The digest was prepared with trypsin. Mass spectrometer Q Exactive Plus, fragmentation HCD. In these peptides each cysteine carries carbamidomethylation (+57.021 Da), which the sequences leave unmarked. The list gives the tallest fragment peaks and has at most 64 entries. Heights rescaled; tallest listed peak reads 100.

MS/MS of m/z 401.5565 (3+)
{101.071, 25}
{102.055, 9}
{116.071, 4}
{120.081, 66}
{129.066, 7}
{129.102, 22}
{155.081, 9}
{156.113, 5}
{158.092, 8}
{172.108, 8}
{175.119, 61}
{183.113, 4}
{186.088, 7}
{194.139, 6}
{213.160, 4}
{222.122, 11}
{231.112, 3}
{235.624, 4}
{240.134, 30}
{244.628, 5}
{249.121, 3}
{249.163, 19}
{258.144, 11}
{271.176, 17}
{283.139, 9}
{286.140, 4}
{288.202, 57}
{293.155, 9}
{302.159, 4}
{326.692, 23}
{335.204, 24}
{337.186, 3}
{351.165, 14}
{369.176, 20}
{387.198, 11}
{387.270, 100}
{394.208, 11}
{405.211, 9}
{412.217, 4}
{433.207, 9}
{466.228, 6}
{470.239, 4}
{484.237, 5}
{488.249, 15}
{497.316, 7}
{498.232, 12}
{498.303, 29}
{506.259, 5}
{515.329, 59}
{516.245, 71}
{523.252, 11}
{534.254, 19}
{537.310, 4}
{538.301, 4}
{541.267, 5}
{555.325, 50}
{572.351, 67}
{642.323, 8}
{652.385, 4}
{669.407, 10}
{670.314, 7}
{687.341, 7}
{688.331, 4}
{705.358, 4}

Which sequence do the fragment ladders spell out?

In neutral form, the 3+ precursor at m/z 401.5565 has a mass of 1201.648 Da.

Beginning at water plus a proton (19.018), read the y ions from the C-terminus:
y1 175.119: +156.101 = R
y2 288.202: +113.083 = L/I
y3 387.270: +99.068 = V
y4 515.329: +128.059 = Q
y5 572.351: +57.022 = G
y6 669.407: +97.056 = P
Difference between MH+ and the last y ion: 533.25 = an open gap

b ladder from the N-terminus, baseline proton = 1.007:
b2 258.144: +257.137 = a gap (could be E + K, or R + T, in either order)
b4 534.254: +276.110 = a gap (could be E + F, in either order)
b6 688.331: +154.077 = a gap (could be G + P, in either order)

Result: [gap 257.137][gap 276.110]PGQVLR, incomplete where a mass is shown. I and L are not distinguished.

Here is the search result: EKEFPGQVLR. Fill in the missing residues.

257.137: EK, 257.138 by calculation
276.110: EF, 276.111 by calculation
The whole peptide comes to 1201.646 Da, against 1201.648 measured.

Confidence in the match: 0.99
Ion assignments:
| m/z | ion |
|---|---|
| 101.071 | imm. Q |
| 102.055 | a_1+ |
| 120.081 | imm. F |
| 155.081 | PG internal |
| 158.092 | y_1-NH3+ |
| 175.119 | y_1+ |
| 186.088 | GQ internal |
| 194.139 | y_3++ |
| 213.160 | VL internal |
| 240.134 | b_2-H2O+ |
| 258.144 | b_2+ |
| 271.176 | y_2-NH3+ |
| 283.139 | PGQ internal |
| 288.202 | y_2+ |
| 326.692 | y_6-NH3++ |
| 335.204 | y_6++ |
| 369.176 | b_3-H2O+ |
| 387.270 | y_3+ |
| 405.211 | KEF internal |
| 497.316 | y_4-H2O+ |
| 498.303 | y_4-NH3+ |
| 506.259 | b_9-NH3++ |
| 515.329 | y_4+ |
| 516.245 | b_4-H2O+ |
| 534.254 | b_4+ |
| 537.310 | y_9++ |
| 555.325 | y_5-NH3+ |
| 572.351 | y_5+ |
| 669.407 | y_6+ |
| 670.314 | b_6-H2O+ |
| 688.331 | b_6+ |